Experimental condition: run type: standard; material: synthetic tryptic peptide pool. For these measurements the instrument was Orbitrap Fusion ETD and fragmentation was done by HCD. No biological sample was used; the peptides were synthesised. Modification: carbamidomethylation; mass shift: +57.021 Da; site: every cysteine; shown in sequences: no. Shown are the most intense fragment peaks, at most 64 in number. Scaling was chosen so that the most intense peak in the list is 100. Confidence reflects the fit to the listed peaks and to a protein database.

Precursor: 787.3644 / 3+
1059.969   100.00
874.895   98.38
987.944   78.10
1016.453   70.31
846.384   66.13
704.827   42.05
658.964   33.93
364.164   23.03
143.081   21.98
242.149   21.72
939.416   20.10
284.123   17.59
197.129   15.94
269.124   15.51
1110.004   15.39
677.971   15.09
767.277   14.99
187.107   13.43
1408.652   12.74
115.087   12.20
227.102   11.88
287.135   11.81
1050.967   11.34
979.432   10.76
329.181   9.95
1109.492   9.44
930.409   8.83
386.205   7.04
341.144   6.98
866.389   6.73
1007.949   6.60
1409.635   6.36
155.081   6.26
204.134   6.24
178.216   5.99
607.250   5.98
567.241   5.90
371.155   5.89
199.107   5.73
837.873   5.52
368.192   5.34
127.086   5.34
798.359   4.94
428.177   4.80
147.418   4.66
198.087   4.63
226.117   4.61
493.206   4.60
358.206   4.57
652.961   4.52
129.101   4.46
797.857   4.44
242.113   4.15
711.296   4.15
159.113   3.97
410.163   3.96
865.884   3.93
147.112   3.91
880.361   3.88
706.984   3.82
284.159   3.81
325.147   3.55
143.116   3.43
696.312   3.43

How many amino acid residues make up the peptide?
A total of 22 residues.

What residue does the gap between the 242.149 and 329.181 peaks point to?
The distance between the peaks is 87.032, which fits the residue mass of serine (S), 87.032.

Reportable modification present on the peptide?
No, none.

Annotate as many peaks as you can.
[(1059.97, "y19(2+)"), (874.90, "y15(2+)"), (987.94, "y17(2+)"), (1016.45, "y18(2+)"), (846.38, "y14(2+)"), (704.83, "y11(2+)"), (364.16, "y3"), (143.08, "b2"), (242.15, "b3"), (939.42, "y16(2+)"), (284.12, "int GPE"), (1110.00, "y20(2+) M+1"), (767.28, "y6"), (187.11, "y2-NH3"), (1408.65, "y11"), (115.09, "a2"), (227.10, "int PE"), (1050.97, "y19-H2O(2+)"), (979.43, "y17-NH3(2+)"), (329.18, "b4"), (1109.49, "y20(2+)"), (930.41, "y16-H2O(2+)"), (386.21, "b5"), (341.14, "int GPEG"), (866.39, "y15-NH3(2+)"), (1007.95, "y18-NH3(2+)"), (1409.64, "y11 M+1"), (155.08, "int GP"), (204.13, "y2"), (607.25, "y5"), (567.24, "int PEGPGE"), (371.16, "int SGPE"), (199.11, "int PE-CO"), (837.87, "y14-NH3(2+)"), (368.19, "b5-H2O"), (127.09, "int GP-CO"), (798.36, "y13(2+) M+1"), (493.21, "y4"), (358.21, "a5"), (129.10, "y1-H2O"), (797.86, "y13(2+)"), (242.11, "int SGP"), (865.88, "y15-H2O(2+)"), (147.11, "y1"), (880.36, "y7"), (706.98, "y19(3+)"), (696.31, "y11-NH3(2+)")]

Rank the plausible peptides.
AAVSGPEGPGEPRQFICNECGK
ID confidence: 0.99